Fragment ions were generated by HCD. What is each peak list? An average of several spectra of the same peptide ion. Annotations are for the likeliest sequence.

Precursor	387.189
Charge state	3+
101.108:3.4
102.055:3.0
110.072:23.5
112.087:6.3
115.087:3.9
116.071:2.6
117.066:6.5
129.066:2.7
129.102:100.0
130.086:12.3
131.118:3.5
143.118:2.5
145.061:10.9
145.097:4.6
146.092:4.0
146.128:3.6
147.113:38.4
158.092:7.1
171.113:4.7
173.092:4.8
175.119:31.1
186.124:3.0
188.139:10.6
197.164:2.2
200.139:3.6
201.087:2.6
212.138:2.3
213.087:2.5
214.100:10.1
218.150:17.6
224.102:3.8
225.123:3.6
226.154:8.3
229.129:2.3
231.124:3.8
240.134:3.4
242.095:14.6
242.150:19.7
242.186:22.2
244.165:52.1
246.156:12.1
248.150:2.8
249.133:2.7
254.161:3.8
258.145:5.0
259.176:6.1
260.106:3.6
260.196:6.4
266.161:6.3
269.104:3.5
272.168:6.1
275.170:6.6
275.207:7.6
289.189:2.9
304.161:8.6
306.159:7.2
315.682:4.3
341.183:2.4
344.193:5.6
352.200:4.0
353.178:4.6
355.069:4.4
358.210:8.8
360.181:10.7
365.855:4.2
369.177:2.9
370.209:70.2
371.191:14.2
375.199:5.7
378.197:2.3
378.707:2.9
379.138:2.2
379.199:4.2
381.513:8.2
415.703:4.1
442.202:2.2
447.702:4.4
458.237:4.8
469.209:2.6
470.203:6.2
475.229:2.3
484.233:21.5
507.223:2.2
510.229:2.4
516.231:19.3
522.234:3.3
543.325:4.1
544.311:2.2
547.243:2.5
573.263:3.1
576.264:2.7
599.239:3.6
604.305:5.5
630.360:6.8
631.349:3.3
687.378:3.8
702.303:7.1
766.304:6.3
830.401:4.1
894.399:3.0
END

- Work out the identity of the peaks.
  y1 +R (175.12); y2 +A (246.16); y3 +E (375.20); y4 +M[+15.9949] (522.23); y6 +ED (766.30); y7 +K (894.40); y7²⁺ (447.70); y8²⁺ +H (516.23); b2 +KH (266.16); y1-NH3 (158.09); y2-NH3 (229.13); y4-CH4SO (458.24); y5-CH4SO (573.26); y6-CH4SO (702.30); y7-CH4SO (830.40); y7-CH4SO²⁺ (415.70); y8-CH4SO²⁺ (484.23); y8-H2O²⁺ (507.22); b2-H2O (248.15); b2-NH3 (249.13); a1 (101.11); parent-CH4SO³⁺ (365.86); parent-NH3³⁺ (381.51); immonium E (102.06); immonium H (110.07); immonium R-NH3 (112.09)

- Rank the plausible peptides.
  KHKEDM[+15.9949]EAR 99%